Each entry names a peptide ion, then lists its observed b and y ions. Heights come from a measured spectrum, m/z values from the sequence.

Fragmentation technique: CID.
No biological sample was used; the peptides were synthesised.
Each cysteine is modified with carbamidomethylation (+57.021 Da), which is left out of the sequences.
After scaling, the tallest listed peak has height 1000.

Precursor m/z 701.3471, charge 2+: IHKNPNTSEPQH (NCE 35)
251.150 = 400 "b2", 352.696 = 30 "b6(2+)", 379.245 = 280 "b3", 381.188 = 390 "y3",
406.680 = 30 "y7(2+)", 446.735 = 30 "b8(2+)", 493.288 = 480 "b4", 510.231 = 50 "y4",
511.257 = 30 "b9(2+)", 512.228 = 10 "y9(2+)", 576.276 = 340 "y10(2+)", 590.341 = 40 "b5",
597.263 = 40 "y5", 623.812 = 300 "b11(2+)", 644.805 = 510 "y11(2+)", 812.353 = 30 "y7",
892.464 = 60 "b8", 909.406 = 1000 "y8", 1021.506 = 370 "b9", 1023.449 = 840 "y9",
1151.544 = 700 "y10", 1246.617 = 280 "b11", 1288.603 = 40 "y11"

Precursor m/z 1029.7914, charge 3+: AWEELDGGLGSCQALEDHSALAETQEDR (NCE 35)
387.166 = 10 "b3", 516.209 = 40 "b4", 547.247 = 20 "y4", 628.797 = 20 "y11(2+)",
629.293 = 50 "b5", 648.295 = 60 "y5", 686.310 = 40 "y12(2+)", 744.320 = 70 "b6",
750.832 = 30 "y13(2+)", 777.337 = 50 "y6", 801.341 = 40 "b7", 807.374 = 70 "y14(2+)",
842.892 = 60 "y15(2+)", 848.374 = 100 "y7", 858.363 = 130 "b8", 906.922 = 30 "y16(2+)",
961.458 = 60 "y8", 971.447 = 210 "b9", 984.923 = 20 "b18(2+)", 986.937 = 90 "y17(2+)",
1058.964 = 1000 "y19(2+)", 1063.958 = 20 "b20(2+)", 1115.500 = 230 "b11", 1119.528 = 40 "y10",
1120.500 = 50 "b21(2+)", 1144.016 = 230 "y21(2+)", 1156.018 = 40 "b22(2+)", 1172.527 = 590 "y22(2+)",
1220.540 = 60 "b23(2+)", 1230.041 = 620 "y23(2+)", 1256.587 = 30 "y11", 1271.064 = 20 "b24(2+)",
1275.531 = 20 "b12", 1286.583 = 240 "y24(2+)", 1351.104 = 200 "y25(2+)", 1371.614 = 30 "y12",
1403.590 = 20 "b13", 1415.625 = 180 "y26(2+)", 1457.128 = 20 "b27(2+)", 1474.627 = 20 "b14",
1500.656 = 20 "y13", 1587.711 = 20 "b15"

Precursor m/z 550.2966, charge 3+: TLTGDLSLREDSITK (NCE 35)
215.139 = 70 "b2", 448.277 = 10 "y4", 479.272 = 20 "b9(2+)", 524.785 = 80 "y9(2+)",
581.327 = 70 "y10(2+)", 638.841 = 20 "y11(2+)", 667.352 = 100 "y12(2+)", 692.346 = 10 "y6",
717.875 = 1000 "y13(2+)", 751.888 = 10 "b14(2+)", 774.417 = 10 "y14(2+)"

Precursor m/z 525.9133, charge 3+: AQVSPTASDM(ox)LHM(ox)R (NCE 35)
200.103 = 170 "b2", 299.171 = 70 "b3", 386.203 = 30 "b4", 496.718 = 40 "y8(2+)",
595.768 = 180 "y10(2+)", 639.284 = 460 "y11(2+)", 688.818 = 1000 "y12(2+)"

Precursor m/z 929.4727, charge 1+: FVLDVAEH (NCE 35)
285.119 = 40 "y2", 356.156 = 310 "y3", 360.228 = 50 "b3", 455.225 = 370 "y4",
475.255 = 290 "b4", 570.252 = 280 "y5", 574.324 = 200 "b5", 645.361 = 370 "b6",
683.336 = 470 "y6", 774.403 = 1000 "b7", 782.404 = 30 "y7"